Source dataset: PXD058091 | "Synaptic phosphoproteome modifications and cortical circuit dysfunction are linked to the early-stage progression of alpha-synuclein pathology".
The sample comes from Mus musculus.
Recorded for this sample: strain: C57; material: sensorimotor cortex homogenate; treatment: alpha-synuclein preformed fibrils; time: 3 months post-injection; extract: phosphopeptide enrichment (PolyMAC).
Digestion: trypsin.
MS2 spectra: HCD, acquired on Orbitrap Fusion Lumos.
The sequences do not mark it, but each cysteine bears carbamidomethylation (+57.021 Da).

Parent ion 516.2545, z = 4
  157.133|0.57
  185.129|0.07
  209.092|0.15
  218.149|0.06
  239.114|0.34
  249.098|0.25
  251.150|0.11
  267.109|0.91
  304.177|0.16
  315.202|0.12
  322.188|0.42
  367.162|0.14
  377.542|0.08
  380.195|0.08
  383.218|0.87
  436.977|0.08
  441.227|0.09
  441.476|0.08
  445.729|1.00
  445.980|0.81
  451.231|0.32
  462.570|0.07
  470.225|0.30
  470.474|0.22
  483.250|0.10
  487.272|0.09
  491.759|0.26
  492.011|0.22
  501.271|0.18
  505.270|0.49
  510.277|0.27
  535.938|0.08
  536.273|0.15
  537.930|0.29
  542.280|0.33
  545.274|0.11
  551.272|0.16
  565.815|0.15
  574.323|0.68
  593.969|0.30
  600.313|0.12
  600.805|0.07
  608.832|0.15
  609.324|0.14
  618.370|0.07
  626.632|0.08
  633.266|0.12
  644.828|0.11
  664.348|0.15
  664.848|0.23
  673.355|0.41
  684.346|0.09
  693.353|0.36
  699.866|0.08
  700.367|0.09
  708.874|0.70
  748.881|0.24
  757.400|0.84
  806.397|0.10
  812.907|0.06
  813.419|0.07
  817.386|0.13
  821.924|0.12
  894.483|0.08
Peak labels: 218.149 -> y2; 315.202 -> y3; 618.370 -> y5; 383.218 -> y6++; 894.483 -> y7; 574.323 -> y9++; 806.397 -> y13++; 537.930 -> y13+++; 626.632 -> y15+++; 470.225 -> y15++++; 185.129 -> b2; 322.188 -> b3; 451.231 -> b4; 565.815 -> y9-NH3++; 608.832 -> y10-H3PO4++; 673.355 -> y11-H3PO4++; 708.874 -> y12-H3PO4++; 757.400 -> y13-H3PO4++; 821.924 -> y14-H3PO4++; 304.177 -> b3-H2O; 817.386 -> b8-H3PO4; 157.133 -> a2; 491.759 -> p-H3PO4++++; 239.114 -> HE-CO internal; 249.098 -> HE-H2O internal; 251.150 -> IH internal; 267.109 -> HE internal; 380.195 -> IHE internal; 470.474 -> y15++++ M+1; 492.011 -> p-H3PO4++++ M+1
Match: AIHEPAES(ph)PREFFRPAK
Match confidence: 99%
Molecular formula: C90H137N26O28P
Theoretical neutral mass: 2060.9833 Da